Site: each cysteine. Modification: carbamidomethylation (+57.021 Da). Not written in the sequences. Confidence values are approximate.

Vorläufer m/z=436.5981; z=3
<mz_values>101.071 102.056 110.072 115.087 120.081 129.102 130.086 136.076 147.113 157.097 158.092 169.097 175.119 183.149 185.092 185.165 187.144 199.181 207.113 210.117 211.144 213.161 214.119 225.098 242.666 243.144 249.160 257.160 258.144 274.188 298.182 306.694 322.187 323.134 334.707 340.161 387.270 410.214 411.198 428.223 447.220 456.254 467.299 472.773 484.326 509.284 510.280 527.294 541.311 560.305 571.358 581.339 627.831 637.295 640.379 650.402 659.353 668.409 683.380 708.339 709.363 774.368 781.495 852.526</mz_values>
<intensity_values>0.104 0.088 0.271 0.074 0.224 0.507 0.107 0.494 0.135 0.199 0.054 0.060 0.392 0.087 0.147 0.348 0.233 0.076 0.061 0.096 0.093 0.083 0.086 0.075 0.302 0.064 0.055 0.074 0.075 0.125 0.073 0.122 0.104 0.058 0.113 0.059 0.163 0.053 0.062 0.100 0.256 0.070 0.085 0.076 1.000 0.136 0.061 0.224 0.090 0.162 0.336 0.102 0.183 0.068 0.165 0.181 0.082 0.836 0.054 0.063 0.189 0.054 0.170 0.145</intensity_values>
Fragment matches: 157.10 [int. PS-28], 158.09 [y1-17], 175.12 [y1], 183.15 [int. LP-28], 185.09 [int. PS], 185.17 [int. IV-28], 211.14 [int. LP], 213.16 [int. IV], 214.12 [b2], 242.67 [y4(2+)], 243.14 [int. NK], 257.16 [y2-17], 274.19 [y2], 334.71 [y6(2+)], 387.27 [y3], 428.22 [int. NNKA], 456.25 [b4], 467.30 [y4-17], 484.33 [y4], 509.28 [b5-18], 527.29 [b5], 571.36 [y5], 640.38 [b6], 650.40 [y6-18], 668.41 [y6], 781.50 [y7], 852.53 [y8]
Peptide matches:
* VNNKALPSPIVR, probability 99%
Modified residues: none | Calculated mass: 1306.7721 Da | Precursor mass error: +0.3 ppm | Matched intensity: 55% | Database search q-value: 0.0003

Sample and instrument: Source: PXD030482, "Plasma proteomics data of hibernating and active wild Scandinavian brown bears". Sample: Ursus arctos arctos. Digestion was done with trypsin. The mass spectrometer used was Q Exactive HF, with HCD as the fragmentation method.